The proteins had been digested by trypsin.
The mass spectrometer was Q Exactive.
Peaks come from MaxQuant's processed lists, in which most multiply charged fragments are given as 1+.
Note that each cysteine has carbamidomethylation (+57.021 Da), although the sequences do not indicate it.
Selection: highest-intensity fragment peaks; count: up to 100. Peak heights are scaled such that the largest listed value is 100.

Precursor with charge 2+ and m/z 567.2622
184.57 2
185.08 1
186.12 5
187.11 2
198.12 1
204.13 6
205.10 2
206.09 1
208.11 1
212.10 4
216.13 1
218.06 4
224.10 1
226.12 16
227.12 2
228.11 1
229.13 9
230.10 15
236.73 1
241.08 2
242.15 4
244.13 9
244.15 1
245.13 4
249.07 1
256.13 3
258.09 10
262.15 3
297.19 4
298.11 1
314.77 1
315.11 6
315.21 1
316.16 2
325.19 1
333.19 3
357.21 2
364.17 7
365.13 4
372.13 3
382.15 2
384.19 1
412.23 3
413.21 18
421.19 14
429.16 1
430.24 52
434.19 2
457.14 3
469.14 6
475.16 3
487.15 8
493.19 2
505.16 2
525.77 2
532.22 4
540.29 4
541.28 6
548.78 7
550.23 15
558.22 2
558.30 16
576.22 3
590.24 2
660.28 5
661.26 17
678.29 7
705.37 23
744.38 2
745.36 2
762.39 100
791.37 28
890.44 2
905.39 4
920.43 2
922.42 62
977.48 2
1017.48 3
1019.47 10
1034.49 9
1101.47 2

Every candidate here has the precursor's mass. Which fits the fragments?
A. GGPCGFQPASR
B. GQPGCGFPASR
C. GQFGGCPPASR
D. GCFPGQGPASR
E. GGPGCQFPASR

(A)

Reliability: 0.99
Fragment assignments:
| m/z | ion |
|---|---|
| 762.39 | y7 |
| 922.42 | y8 |
| 430.24 | y4 |
| 705.37 | y6 |
| 413.21 | y4-NH3 |
| 558.30 | y5 |
| 226.12 | int(QP) |
| 230.10 | int(PC-CO) |
| 258.09 | int(PC) |
| 1019.47 | y9 |
| 315.11 | int(GPC) |
| 541.28 | y5-NH3 |
| 245.13 | y2-NH3 |
| 212.10 | b3 |
| 218.06 | int(CG) |
| 905.39 | y8-NH3 |
| 365.13 | int(CGF) |
| 540.29 | y5-H2O |
| 333.19 | y3 |
| 372.13 | b4 |
| 262.15 | y2 |
| 412.23 | y4-H2O |
| 256.13 | int(PAS) |
| 576.22 | b6 |
| 745.36 | y7-NH3 |
| 590.24 | int(PCGFQ) |
| 316.16 | y3-NH3 |
| 558.22 | b6-H2O |
| 493.19 | int(CGFQ) |
| 205.10 | int(GF) |
| 744.38 | y7-H2O |
| 429.16 | b5 |
| 198.12 | int(QP-CO) |
| 384.19 | int(QPAS) |